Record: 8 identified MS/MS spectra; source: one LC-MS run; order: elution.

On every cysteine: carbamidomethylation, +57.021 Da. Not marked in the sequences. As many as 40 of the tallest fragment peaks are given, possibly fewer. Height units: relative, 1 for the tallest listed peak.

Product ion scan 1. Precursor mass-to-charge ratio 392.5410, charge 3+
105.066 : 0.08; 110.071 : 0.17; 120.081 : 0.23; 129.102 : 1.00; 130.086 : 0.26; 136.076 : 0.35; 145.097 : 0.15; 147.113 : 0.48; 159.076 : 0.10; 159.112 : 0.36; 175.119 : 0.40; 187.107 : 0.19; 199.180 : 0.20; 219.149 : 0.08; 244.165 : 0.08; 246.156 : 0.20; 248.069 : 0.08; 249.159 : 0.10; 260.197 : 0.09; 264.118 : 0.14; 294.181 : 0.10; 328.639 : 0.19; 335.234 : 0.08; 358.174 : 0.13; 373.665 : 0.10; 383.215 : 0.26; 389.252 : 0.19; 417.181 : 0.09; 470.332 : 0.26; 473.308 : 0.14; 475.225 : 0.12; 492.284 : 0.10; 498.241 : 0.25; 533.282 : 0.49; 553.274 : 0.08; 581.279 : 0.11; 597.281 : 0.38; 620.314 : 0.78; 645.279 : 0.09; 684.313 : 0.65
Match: ILSCNDPTKK
P(correct): 90%
Error: -0.4 ppm
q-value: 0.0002
Precursor neutral mass: 1174.601 Da
Assignments: y1-18 129.102, y1-17 130.086, y1 147.113, a2 199.180, y4 473.308, y8(2+) 475.225
Looks chimeric with: SKYLATASTM(ox)DHAR/4 at m/z 392.69, with y1 175.119, y2 246.156, y3 383.215, b4 492.284, y4 498.241, y5 645.279

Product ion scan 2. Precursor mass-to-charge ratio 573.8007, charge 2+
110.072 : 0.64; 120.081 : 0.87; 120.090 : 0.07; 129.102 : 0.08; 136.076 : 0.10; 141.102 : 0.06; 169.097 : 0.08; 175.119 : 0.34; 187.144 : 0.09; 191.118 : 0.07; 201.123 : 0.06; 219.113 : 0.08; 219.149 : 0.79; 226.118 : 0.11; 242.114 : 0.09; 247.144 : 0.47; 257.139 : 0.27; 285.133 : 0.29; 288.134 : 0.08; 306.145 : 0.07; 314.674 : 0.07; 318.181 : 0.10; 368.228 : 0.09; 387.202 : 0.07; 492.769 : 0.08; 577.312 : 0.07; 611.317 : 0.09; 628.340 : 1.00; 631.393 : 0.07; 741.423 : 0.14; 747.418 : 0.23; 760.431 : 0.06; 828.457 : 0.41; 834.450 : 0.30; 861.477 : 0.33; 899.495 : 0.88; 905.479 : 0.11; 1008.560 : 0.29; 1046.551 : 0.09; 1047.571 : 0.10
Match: SGPASGLMTLGR
P(correct): 90%
Error: +0.5 ppm
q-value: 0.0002
Precursor neutral mass: 1145.587 Da
Assignments: y1 175.119, b3 242.114, y10-18(2+) 492.769, y5 577.312, y7 747.418, y8 834.450, y9 905.479
Looks chimeric with: VFASLPQVER/2 at m/z 573.32, with b2 247.144, b3 318.181, y5 628.340, y6 741.423, y7 828.457, y8 899.495

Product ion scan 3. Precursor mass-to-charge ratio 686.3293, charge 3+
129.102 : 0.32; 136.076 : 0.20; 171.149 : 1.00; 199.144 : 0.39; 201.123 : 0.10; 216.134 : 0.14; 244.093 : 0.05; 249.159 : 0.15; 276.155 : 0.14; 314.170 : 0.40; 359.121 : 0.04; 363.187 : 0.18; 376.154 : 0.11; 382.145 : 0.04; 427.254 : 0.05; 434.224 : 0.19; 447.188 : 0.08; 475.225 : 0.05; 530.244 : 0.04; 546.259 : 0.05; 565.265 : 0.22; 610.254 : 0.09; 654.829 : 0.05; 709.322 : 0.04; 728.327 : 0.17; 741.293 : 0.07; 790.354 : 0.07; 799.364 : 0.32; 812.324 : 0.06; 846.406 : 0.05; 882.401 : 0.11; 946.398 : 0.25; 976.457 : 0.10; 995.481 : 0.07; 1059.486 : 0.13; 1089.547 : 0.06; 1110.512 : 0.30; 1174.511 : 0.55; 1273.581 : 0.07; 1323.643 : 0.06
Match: IYNEDVSFLSVNHNYSR
P(correct): 90%
Error: +0.5 ppm
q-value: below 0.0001
Precursor neutral mass: 2055.966 Da
Assignments: Imm-Y 136.076, a2 249.159, y6 790.354, y15-17(2+) 882.401, y8 976.457, y9 1089.547, y11 1323.643
Looks chimeric with: VVDLM(ox)AYMASKE/2 at m/z 686.83, with b2 199.144, y2 276.155, b3 314.170, y3 363.187, b4 427.254, y4 434.224, y5 565.265, y6 728.327, y7 799.364, y8 946.398, y9 1059.486, y10 1174.511, y11 1273.581

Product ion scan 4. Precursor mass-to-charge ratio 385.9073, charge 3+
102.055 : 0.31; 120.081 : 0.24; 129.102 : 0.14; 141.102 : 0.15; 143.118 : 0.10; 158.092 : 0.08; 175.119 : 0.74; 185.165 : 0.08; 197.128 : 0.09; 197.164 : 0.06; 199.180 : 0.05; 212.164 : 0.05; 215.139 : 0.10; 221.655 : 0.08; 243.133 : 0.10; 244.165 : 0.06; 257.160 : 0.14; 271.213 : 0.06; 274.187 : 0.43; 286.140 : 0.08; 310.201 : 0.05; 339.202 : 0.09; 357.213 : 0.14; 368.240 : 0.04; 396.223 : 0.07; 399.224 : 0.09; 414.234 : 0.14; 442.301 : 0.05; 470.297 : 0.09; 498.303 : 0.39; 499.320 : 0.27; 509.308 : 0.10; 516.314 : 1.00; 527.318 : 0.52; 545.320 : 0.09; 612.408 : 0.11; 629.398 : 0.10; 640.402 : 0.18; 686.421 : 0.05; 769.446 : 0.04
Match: KLDIGLELVR
P(correct): 99%
Error: -1.9 ppm
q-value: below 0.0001
Precursor neutral mass: 1154.700 Da
Assignments: Imm-E 102.055, y1-17 158.092, y1 175.119, internal-LE-28 215.139, internal-LE 243.133, y2-17 257.160, y2 274.187, internal-DIG 286.140, b3-18 339.202, b3 357.213, internal-LDIG 399.224, a4 442.301, b4 470.297, y4-18 498.303, a5 499.320, b5-18 509.308, y4 516.314, b5 527.318, a6 612.408, y5 629.398, b6 640.402, y6 686.421, b7 769.446

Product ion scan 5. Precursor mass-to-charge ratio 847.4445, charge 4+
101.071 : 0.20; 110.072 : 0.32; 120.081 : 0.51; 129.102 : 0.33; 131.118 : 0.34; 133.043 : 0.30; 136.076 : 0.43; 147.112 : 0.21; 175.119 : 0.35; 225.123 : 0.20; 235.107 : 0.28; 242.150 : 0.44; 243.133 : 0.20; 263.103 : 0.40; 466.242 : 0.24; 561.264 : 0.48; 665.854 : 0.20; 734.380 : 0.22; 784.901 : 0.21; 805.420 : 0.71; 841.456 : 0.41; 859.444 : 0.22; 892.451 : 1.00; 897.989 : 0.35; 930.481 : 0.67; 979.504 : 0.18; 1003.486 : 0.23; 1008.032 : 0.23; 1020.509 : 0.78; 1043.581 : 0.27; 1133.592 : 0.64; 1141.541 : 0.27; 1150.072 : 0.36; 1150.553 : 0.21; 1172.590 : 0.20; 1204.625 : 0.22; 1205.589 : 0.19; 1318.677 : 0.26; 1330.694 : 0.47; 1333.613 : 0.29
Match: LGIHGYAFAITNNGYILTHPELRPLYEEGK
P(correct): 90%
Error: +0.9 ppm
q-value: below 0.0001
Precursor neutral mass: 3385.749 Da
Assignments: Imm-H 110.072, Imm-F 120.081, y1-18 129.102, Imm-Y 136.076, y1 147.112, internal-EL-18 225.123, internal-YA 235.107, internal-EL 243.133, y11(2+) 665.854, y12(2+) 734.380, y13(2+) 784.901, y14(2+) 841.456, b8 859.444, y23(3+) 892.451, y15(2+) 897.989, b9 930.481, y16(2+) 979.504, y17(2+) 1008.032, b19-17(2+) 1020.509, b10 1043.581, y20(2+) 1172.590, y11 1330.694

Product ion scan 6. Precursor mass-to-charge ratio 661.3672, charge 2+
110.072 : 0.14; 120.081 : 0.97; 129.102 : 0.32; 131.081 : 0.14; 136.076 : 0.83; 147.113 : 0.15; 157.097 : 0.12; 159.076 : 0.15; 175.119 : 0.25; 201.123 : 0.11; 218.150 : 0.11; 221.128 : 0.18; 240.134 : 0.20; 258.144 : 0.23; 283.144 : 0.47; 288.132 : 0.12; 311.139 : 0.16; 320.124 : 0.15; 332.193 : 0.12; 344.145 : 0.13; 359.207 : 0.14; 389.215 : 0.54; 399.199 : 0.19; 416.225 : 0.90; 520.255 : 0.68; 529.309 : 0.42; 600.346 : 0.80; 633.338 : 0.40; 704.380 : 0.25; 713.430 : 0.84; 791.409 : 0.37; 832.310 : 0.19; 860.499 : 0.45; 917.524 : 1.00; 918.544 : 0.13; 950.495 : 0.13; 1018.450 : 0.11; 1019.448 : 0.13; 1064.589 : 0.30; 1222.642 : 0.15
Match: VGTFGFLALPGSR
P(correct): 99%
Error: +0.6 ppm
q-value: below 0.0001
Precursor neutral mass: 1320.720 Da
Assignments: Imm-F 120.081, a2 129.102, internal-GT-28 131.081, b2 157.097, internal-GT 159.076, y1 175.119, b3-18 240.134, b3 258.144, y4-17 399.199, y4 416.225, y5 529.309, y6 600.346, b7-18 704.380, y7 713.430, y8 860.499, y9 917.524, y10 1064.589
Looks chimeric with: YFDSFGDLSSASAIMGNAK/3 at m/z 660.97, with y1 147.113, y2 218.150, b2 311.139, y3 332.193, y4 389.215, y5 520.255, y6 633.338, y8 791.409, b7 832.310

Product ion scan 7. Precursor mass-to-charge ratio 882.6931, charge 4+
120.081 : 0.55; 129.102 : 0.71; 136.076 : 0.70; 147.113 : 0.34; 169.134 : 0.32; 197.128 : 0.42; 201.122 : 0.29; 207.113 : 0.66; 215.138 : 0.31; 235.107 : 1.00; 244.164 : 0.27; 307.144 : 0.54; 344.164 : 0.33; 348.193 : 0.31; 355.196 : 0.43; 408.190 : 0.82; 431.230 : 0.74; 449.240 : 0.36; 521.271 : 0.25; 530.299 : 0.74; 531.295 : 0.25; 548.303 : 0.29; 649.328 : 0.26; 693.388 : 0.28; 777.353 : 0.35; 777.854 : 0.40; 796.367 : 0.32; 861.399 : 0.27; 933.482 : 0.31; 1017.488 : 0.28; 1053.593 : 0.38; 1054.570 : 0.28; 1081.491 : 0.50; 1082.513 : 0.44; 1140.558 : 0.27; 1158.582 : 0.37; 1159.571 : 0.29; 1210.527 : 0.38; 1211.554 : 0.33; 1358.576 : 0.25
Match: AYLTVLGVPEKPQISGFSSPVM(ox)EGDLM(ox)QLTCK
P(correct): 90%
Error: +1.0 ppm
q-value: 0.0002
Precursor neutral mass: 3526.743 Da
Assignments: Imm-F 120.081, y1-18 129.102, Imm-Y 136.076, y1 147.113, internal-VP-28 169.134, internal-VP 197.128, internal-TV 201.122, a2 207.113, internal-LT 215.138, b2 235.107, y2 307.144, internal-PVM(ox) 344.164, b3 348.193, internal-PEK 355.196, y3 408.190, b4-18 431.230, b4 449.240, y4 521.271, b5-18 530.299, b5 548.303, y5 649.328, internal-PEKPQI 693.388, y13(2+) 777.353, y13(2+) M+1 777.854, y6 796.367, y9 1081.491, y10 1210.527

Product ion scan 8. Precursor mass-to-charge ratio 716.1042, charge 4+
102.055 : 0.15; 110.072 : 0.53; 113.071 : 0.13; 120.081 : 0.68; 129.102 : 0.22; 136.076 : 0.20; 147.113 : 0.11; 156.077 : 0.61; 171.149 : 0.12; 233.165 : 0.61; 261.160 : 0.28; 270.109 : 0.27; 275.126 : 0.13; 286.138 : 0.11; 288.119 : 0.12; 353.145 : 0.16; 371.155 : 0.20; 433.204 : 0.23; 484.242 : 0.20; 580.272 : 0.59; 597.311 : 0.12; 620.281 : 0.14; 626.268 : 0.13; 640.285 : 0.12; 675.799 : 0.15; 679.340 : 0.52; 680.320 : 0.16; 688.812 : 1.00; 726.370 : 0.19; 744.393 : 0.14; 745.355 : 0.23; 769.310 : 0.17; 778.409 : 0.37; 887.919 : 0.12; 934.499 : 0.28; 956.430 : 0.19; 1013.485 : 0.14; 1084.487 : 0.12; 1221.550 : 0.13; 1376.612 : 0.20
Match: IFPGDTILETGEVIPPMRDFPDQHH
P(correct): 90%
Error: +0.8 ppm
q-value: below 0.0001
Precursor neutral mass: 2860.388 Da
Assignments: Imm-E 102.055, Imm-H 110.072, Imm-F 120.081, y1 156.077, a2 233.165, b2 261.160, internal-PGD 270.109, y2-18 275.126, internal-GEV 286.138, internal-ETG 288.119, internal-PGDT 371.155, internal-PGDTI 484.242, y10(2+) 640.285, y11(2+) 688.812, b7 744.393, y12(2+) 745.355, y15(2+) 887.919, y11 1376.612

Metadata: Organism: Mus musculus. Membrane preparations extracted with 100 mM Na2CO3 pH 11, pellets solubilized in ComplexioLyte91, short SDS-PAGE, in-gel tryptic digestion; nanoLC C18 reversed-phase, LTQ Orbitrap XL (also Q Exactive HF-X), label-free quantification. Sample details: genotype: wild type; material: forebrain; extract: integral membrane fraction (carbonate-extracted); time: adult. Digestion enzyme: trypsin.